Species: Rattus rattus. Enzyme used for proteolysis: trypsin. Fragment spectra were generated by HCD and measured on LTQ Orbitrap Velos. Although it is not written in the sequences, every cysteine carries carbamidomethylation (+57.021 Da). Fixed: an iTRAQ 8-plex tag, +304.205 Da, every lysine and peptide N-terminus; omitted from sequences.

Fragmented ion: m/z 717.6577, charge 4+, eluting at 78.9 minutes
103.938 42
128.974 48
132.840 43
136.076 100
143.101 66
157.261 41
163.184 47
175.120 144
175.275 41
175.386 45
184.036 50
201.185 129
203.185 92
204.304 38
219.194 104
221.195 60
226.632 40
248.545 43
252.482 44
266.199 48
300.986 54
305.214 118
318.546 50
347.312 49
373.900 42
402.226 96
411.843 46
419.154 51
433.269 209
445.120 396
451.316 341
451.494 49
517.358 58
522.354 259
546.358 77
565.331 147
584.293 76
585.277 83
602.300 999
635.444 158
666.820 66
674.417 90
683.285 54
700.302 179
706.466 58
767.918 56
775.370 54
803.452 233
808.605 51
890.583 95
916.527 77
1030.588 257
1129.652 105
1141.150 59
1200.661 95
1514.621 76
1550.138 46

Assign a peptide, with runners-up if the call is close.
{"QLQELNVAYNGAGDTVALALAK": "99%"}

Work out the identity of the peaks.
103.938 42 ?
128.974 48 ?
132.840 43 ?
136.076 100 immonium Y
143.101 66 ?
157.261 41 ?
163.184 47 ?
175.120 144 ?
175.275 41 ?
175.386 45 ?
184.036 50 ?
201.185 129 ?
203.185 92 ?
204.304 38 ?
219.194 104 ?
221.195 60 ?
226.632 40 ?
248.545 43 ?
252.482 44 ?
266.199 48 ?
300.986 54 ?
305.214 118 tag ion
318.546 50 ?
347.312 49 ?
373.900 42 ?
402.226 96 ?
411.843 46 ?
419.154 51 ?
433.269 209 b1+
445.120 396 ?
451.316 341 y1+
451.494 49 ?
517.358 58 ?
522.354 259 y2+
546.358 77 b2+
565.331 147 ?
584.293 76 ?
585.277 83 ?
602.300 999 ?
635.444 158 y3+
666.820 66 ?
674.417 90 b3+
683.285 54 ?
700.302 179 ?
706.466 58 y4+
767.918 56 ?
775.370 54 ?
803.452 233 b4+
808.605 51 ?
890.583 95 y6+
916.527 77 b5+
1030.588 257 b6+
1129.652 105 b7+
1141.150 59 ?
1200.661 95 b8+
1514.621 76 ?
1550.138 46 ?

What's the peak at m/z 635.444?
m/z 635.444 = y3+; the last 3 residues (LAK), charge 1+.

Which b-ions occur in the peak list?
b1, b2, b3, b4, b5, b6, b7 and b8.